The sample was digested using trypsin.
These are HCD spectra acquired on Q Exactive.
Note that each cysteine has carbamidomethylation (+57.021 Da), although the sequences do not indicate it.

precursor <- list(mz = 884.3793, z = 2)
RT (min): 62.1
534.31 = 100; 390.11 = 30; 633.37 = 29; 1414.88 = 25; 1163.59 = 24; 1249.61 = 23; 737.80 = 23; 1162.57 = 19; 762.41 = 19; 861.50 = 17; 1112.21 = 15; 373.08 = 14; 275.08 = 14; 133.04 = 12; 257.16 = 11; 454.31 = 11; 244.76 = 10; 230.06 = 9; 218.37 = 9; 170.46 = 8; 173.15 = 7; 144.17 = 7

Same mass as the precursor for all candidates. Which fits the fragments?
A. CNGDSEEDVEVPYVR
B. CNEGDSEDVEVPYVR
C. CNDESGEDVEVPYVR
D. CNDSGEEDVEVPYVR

C; CNDESGEDVEVPYVR. For the b and y ions, the match counts are 5 for A, 5 for B, 8 for C and 6 for D.

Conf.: almost certain
Fragment assignments: a_1 133.04 | y_2-17 257.16 | b_2 275.08 | b_3-17 373.08 | b_3 390.11 | y_4 534.31 | y_5 633.37 | y_6 762.41 | y_7 861.50 | y_10 1162.57 | y_10 M+1 1163.59 | y_11 1249.61